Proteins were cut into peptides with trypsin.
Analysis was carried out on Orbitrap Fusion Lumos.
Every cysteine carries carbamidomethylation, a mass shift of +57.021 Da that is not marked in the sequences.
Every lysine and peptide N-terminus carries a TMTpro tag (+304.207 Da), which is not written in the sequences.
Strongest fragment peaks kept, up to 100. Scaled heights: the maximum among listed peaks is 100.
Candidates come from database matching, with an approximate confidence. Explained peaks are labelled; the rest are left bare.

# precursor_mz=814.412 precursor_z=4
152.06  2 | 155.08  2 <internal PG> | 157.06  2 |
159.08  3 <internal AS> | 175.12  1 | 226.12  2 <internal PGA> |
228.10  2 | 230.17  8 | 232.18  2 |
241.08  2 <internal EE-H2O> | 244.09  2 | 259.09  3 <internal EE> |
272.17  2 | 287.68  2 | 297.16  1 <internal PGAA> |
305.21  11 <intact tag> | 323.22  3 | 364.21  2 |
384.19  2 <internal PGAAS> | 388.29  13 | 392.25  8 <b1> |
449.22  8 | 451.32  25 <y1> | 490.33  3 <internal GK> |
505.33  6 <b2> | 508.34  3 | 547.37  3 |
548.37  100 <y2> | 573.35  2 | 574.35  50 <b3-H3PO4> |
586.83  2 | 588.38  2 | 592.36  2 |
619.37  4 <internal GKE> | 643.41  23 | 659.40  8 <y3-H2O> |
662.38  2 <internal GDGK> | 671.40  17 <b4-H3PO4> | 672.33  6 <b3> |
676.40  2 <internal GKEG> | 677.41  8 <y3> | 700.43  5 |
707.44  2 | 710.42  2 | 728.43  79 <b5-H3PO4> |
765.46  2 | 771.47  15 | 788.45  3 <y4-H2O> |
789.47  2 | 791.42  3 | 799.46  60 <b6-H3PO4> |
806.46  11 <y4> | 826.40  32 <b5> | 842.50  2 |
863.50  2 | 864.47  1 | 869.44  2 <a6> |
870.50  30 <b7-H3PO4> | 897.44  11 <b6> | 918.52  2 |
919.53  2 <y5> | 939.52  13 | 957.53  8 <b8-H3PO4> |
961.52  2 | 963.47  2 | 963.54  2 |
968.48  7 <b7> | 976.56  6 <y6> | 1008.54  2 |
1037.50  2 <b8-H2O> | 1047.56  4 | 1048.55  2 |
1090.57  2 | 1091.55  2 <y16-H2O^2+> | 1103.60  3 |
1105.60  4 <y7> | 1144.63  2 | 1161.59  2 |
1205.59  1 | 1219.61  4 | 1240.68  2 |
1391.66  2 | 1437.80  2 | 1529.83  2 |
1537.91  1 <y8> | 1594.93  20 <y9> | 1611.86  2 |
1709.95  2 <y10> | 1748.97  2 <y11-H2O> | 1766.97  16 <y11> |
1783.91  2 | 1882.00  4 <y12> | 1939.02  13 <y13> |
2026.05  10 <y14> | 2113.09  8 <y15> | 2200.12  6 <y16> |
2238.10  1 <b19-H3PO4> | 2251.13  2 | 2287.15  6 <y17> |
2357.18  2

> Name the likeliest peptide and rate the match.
{"SLS(+79.97)PGAASSSSGDGDGKEGLEEPK": 0.99}

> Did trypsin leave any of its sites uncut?
The count is 1, after K17.

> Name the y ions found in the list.
y1, y2, y3, y4, y5, y6, y7, y8, y9, y10, y11, y12, y13, y14, y15, y16 and y17.